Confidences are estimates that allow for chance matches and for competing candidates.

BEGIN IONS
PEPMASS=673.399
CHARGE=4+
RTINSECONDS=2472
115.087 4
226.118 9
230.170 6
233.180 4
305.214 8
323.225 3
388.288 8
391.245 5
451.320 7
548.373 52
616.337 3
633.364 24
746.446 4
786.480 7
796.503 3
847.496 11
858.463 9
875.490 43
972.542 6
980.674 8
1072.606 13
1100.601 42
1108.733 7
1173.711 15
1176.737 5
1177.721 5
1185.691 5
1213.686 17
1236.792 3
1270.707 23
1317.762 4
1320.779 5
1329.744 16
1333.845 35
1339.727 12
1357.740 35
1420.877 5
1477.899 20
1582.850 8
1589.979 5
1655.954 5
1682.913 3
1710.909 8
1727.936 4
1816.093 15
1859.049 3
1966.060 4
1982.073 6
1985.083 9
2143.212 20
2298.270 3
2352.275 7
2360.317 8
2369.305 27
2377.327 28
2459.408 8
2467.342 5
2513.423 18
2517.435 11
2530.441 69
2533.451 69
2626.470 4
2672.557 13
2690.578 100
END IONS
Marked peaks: y1 +K(tmtpro) = 451.320; y2 +P = 548.373; y3 +K(tmtpro) = 980.674; y4 +Q = 1108.733; y5 +Q = 1236.792; y6 +P = 1333.845; y7 +S = 1420.877; y8 +G = 1477.899; y11 +PQL = 1816.093; b3 +(tmtpro)-RGD = 633.364; b4 +L = 746.446; b5 +E = 875.490; b6 +P = 972.542; b7 +Q = 1100.601; b8 +L = 1213.686; b9 +G = 1270.707; b10 +S = 1357.740; b12 +PQ = 1582.850; b13 +Q = 1710.909; b14 +K(tmtpro) = 2143.212; b3-NH3 = 616.337; b5-NH3 = 858.463; b10-H2O = 1339.727; a5 = 847.496; a7 = 1072.606; a8 = 1185.691; a10 = 1329.744; a13 = 1682.913; precursor = 2690.578; int PQ = 226.118; int PQQK(tmtpro) = 786.480; tag ion = 305.214
Assignment: (tmtpro)-RGDLEPQLGSPQQK(tmtpro)PK(tmtpro)
Assignment confidence: 99%
Competing matches: none close
Modifications: a TMTpro tag on the N-terminus, a TMTpro tag on K14 and a TMTpro tag on K16
Molecular formula: C100[13C]21H203N27[15N]6O34
Theoretical neutral mass: 2689.5697 Da
Explained intensity: 61%
Bonds covered: 13 of 15
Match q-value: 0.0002
Protein match: von Willebrand factor A domain-containing protein 8 (Vwa8, A0A0G2K3W1)
Position in protein: 1698-1713
Organism: Rattus norvegicus
Neutral mass: 2689.567 Da

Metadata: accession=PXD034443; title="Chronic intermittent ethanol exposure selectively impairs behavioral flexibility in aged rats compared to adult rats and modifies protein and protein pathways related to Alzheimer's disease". The sample was sourced from Rattus norvegicus. Enzyme: trypsin. MS/MS acquired on Q Exactive HF.